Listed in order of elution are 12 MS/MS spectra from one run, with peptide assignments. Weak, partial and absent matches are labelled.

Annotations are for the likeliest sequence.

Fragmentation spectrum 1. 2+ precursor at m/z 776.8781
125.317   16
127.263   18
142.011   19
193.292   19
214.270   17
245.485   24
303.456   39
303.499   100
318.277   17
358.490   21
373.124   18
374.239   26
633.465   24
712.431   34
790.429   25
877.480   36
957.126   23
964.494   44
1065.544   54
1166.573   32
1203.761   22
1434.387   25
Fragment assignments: y4 374.239, y8 790.429, y10 964.494, y11 1065.544
Possible sequences: {"SANNTTSSSSELGAVK": "90%"}

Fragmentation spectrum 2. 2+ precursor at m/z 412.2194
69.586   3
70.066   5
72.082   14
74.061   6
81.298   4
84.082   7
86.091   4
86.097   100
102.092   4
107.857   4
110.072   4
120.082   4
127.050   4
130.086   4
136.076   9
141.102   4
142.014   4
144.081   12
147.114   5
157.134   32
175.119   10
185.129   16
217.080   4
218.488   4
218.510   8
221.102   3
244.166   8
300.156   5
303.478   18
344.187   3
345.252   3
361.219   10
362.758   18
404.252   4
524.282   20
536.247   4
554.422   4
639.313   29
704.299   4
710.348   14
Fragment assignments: y1 175.119, y3 361.219, y4 524.282, y5 639.313, y6 710.348, b2 185.129, b3 300.156, a2 157.134, Imm-V 72.082, Imm-L/I 86.097, Imm-Y 136.076
Possible sequences: {"LADYVSR": "95%"}

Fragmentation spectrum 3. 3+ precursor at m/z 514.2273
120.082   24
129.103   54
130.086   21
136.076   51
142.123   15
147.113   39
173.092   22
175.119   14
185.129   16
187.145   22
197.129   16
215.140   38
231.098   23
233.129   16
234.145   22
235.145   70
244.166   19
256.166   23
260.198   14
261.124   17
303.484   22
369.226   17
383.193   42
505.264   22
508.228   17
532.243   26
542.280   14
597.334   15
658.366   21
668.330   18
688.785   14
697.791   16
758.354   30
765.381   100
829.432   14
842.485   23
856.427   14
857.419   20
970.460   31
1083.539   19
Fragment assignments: nothing assigned
Possible sequences: not identified

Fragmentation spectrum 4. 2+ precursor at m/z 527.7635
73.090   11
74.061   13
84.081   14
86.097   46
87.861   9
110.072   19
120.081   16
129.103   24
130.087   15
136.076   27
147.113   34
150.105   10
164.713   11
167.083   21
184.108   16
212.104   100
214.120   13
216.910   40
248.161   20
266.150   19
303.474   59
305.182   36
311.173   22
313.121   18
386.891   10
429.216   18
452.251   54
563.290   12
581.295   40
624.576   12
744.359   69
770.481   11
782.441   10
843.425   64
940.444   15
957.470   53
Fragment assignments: y1 147.113, y2 248.161, y3 305.182, y4 452.251, y5 581.295, y6 744.359, y7 843.425, y8 957.470, b2 212.104, b3 311.173, y1-H2O 129.103, y1-NH3 130.087, y8-NH3 940.444, a2 184.108, int(NV) 214.120, Imm-T 74.061, Imm-K-NH3 84.081, Imm-F 120.081, Imm-Y 136.076
Possible sequences: {"PNVYEFGTK": "99%"}

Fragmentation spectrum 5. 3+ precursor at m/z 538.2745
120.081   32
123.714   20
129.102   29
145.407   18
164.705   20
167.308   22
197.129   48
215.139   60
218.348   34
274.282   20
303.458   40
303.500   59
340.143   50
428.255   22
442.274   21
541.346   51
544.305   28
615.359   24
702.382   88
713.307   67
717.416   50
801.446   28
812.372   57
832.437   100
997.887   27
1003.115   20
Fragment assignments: y5 544.305, y7 702.382, y8 801.446, b2 340.143, b5 713.307, b6 812.372, y1-H2O 129.102, Imm-F 120.081
Possible sequences: {"HW[Oxidation]PFEVVSADGKPK": "40%", "anything else": "60%"}

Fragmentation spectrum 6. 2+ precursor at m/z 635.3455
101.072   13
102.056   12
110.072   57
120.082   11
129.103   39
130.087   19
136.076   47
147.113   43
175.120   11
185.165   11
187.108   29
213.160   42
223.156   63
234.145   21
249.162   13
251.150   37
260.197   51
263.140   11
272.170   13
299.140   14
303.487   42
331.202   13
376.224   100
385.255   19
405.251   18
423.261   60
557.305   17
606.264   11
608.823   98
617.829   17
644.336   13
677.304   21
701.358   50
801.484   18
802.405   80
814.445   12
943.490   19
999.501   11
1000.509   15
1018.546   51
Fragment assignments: y1 147.113, y2 234.145, y10 1018.546, b2 251.150, y1-H2O 129.103, y1-NH3 130.087, y11-H2O++ 557.305, a2 223.156, Imm-E 102.056, Imm-H 110.072
Possible sequences: {"HIGALDSLVESK picked at isotope +1": "60%", "anything else": "40%"}

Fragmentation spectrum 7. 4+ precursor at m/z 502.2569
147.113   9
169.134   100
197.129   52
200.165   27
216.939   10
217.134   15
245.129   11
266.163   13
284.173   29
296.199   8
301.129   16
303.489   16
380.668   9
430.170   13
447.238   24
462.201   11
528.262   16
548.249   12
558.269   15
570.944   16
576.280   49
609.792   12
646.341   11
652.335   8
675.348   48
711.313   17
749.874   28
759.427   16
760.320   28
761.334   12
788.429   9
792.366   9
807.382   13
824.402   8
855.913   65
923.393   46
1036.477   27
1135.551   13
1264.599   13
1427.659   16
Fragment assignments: y1 147.113, y2 284.173, y3 447.238, y4 576.280, y5 675.348, y6 788.429, y11++ 749.874, y12++ 807.382, y13++ 855.913, y13+++ 570.944, b2 197.129, b3 296.199, b9++ 528.262, b10++ 609.792, y2-H2O 266.163, y4-H2O 558.269, a2 169.134, int(YH) 301.129, int(DERF) 548.249
Possible sequences: {"VPVPDERFDYLVEYHK": "99%"}

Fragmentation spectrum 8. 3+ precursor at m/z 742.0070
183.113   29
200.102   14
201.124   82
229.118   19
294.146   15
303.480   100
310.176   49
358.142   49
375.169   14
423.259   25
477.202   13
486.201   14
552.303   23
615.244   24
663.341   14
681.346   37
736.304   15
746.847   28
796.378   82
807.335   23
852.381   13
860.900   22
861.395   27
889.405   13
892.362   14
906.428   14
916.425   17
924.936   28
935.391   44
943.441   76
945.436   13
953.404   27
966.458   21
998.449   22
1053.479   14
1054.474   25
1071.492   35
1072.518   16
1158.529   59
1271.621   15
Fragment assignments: y2 310.176, y3 423.259, y4 552.303, y5 681.346, y6 796.378, y7 943.441, y8 1071.492, y9 1158.529, y10 1271.621, y14++ 860.900, y15++ 924.936, y16++ 998.449, b2 229.118, b8 953.404, y5-H2O 663.341, y8-H2O 1053.479, y8-NH3 1054.474, y14-NH3++ 852.381, y15-NH3++ 916.425, y16-CH4SO++ 966.458, b3-H2O 358.142, b4-H2O 486.201, b6-H2O 736.304, b7-H2O 807.335, b8-CH4SO 889.405, b8-H2O 935.391, a2 201.124, int(AQ) 200.102, int(VM[Oxidation]Q) 375.169, y14++ 13C 861.395
Possible sequences: {"EVM[Oxidation]QEVAQLSQFDEELYK + a sodium ion in place of a proton (+21.982 Da) (site open)": "90%"}

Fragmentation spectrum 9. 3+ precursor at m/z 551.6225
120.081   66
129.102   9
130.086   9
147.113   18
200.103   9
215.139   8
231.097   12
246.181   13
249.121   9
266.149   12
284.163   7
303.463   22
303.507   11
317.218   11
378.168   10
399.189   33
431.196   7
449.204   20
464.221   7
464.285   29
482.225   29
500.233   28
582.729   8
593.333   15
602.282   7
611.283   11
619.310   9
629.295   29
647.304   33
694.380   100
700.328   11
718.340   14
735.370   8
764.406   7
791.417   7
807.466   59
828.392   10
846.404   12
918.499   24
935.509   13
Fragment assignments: y1 147.113, y2 246.181, y3 317.218, y4 464.285, y5 593.333, y6 694.380, y7 807.466, y8 935.509, b3 284.163, b4 399.189, b5 500.233, b6 647.304, b7 718.340, b8 846.404, y1-H2O 129.102, y1-NH3 130.086, y8-NH3 918.499, b3-H2O 266.149, b5-H2O 482.225, b6-H2O 629.295, b7-H2O 700.328, b8-H2O 828.392, a6 619.310, int(AQ) 200.103, int(IT) 215.139, int(TE) 231.097, int(TF) 249.121, int(TEF) 378.168, int(TEFA) 449.204, Imm-F 120.081
Possible sequences: {"PSVDTFAQITEFAVK": "99%"}

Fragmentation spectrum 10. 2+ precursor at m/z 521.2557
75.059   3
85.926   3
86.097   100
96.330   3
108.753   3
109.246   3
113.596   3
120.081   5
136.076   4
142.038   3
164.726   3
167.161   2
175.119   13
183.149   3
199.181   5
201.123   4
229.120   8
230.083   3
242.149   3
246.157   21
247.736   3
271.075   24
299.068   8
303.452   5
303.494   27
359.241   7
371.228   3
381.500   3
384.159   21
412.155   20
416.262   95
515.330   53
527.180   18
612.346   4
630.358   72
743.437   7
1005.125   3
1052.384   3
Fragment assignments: y1 175.119, y2 246.157, y3 359.241, y4 416.262, y5 515.330, y6 630.358, y7 743.437, b2 299.068, b3 412.155, b4 527.180, y6-H2O 612.346, a2 271.075, a3 384.159, int(LD-CO) 201.123, int(LD) 229.120, int(GLA) 242.149, Imm-L/I 86.097, Imm-F 120.081
Possible sequences: {"C[+47.9847]FLDVGLAR": "40%", "anything else": "60%"}

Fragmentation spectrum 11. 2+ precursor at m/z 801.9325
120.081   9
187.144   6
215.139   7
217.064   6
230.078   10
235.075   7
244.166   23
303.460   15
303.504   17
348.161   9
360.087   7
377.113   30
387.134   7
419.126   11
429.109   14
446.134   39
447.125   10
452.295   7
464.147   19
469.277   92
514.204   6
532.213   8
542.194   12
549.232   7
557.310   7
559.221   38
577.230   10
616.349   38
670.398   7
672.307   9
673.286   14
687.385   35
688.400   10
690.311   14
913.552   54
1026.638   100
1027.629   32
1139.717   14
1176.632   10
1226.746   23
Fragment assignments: y2 244.166, y5 469.277, y6 616.349, y7 687.385, y9 913.552, y10 1026.638, y11 1139.717, y12 1226.746, b2 230.078, b3 377.113, b4 464.147, b5 577.230, b6 690.311, b3-NH3 360.087, b4-H2O 446.134, b5-H2O 559.221, b6-H2O 672.307, b6-NH3 673.286, a5 549.232, int(M[Oxidation]S-H2O) 217.064, int(M[Oxidation]S) 235.075, int(M[Oxidation]SI) 348.161, Imm-F 120.081
Possible sequences: {"DNM[Oxidation]SIIIIAFPGAPK": "99%"}

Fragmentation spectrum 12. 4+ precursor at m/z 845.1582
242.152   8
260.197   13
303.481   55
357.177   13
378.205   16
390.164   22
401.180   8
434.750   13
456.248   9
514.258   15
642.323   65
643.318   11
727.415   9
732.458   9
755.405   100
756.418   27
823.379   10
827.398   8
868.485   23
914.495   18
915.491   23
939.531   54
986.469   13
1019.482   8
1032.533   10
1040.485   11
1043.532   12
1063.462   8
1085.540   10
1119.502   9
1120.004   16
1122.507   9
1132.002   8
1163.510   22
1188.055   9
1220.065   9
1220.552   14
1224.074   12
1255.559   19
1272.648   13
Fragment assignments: y2 260.197, y9 1032.533, y19++ 1120.004, y20++ 1163.510, y21++ 1220.065, y22++ 1255.559, b3 401.180, b4 514.258, b5 642.323, b6 755.405, b6++ 378.205, b7 868.485, b7++ 434.750, b8 939.531, y6-NH3 756.418, y21-CH4SO++ 1188.055, a6 727.415, int(LQ) 242.152, int(DLQ) 357.177
Possible sequences: {"REDLQLIAISDDSFLTLM[Oxidation]TESGDLREDLK + a calcium ion in place of two protons (+37.947 Da) (site open)": "40%", "anything else": "60%"}

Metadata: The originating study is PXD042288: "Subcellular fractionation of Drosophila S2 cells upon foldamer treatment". Species of origin: Drosophila melanogaster. The study examines how synthetic foldamers that mimic double-stranded DNA affect the chromatin-bound proteome, with a focus on interference with the origin recognition complex. Drosophila cells were grown with 10 µM foldamer or without foldamer for 48 h, then separated into subcellular fractions for proteomic comparison. Conditions of this sample: material: cultured cells; medium: Schneider's Drosophila medium; time: 48 h. Protein digestion was performed with trypsin. Instrument = Q Exactive HF; fragmentation = HCD.